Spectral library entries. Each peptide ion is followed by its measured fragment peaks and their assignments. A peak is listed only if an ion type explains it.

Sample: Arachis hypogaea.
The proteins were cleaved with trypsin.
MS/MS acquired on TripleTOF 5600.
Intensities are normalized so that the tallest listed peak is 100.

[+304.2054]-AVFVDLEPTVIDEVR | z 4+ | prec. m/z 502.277
158.090 10 y1-17
171.112 9 internal PT-28
175.117 19 y1
181.097 11 internal PT-18
199.104 8 internal PT
201.123 32 internal TV
215.098 7 internal VD
217.082 6 internal DE-28
229.115 9 internal DL
245.080 8 internal DE
257.158 7 y2-17
274.184 25 y2
348.249 11 a1
358.163 12 internal DLE
362.170 10 internal FVD
376.244 100 b1
403.234 17 y3
447.324 7 a2
475.314 50 b2
518.258 26 y4
622.384 16 b3
631.343 28 y5
730.396 10 y6
831.458 9 y7
836.472 19 b5
910.490 7 y8-18
928.518 16 y8
Probability correct: 99%

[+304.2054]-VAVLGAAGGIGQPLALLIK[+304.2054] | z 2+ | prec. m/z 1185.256
305.207 53 tag ion
376.287 27 a1
404.284 81 b1
451.308 98 y1
475.308 42 b2
546.383 32 a3
564.413 24 y2
574.389 100 b3
687.471 85 b4
744.472 27 b5
815.523 46 b6
886.555 54 b7
943.576 34 b8
1000.614 34 b9
1071.737 62 y7
1113.682 48 b10
1256.826 35 y9
1298.760 42 b12
1426.937 27 y11
Probability correct: 99%

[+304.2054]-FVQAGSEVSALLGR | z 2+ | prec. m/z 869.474
175.120 15 y1
305.209 21 tag ion
424.283 17 a1
452.279 100 b1
551.344 38 b2
616.375 12 y6
679.411 29 b3
715.438 13 y7
750.423 11 b4
860.487 14 p-18^2
894.490 11 b6
988.556 17 y10
1059.575 33 y11
1169.654 16 y12-18
1187.650 28 y12
1286.709 53 y13
1287.696 22 y13 isotope
Probability correct: 99%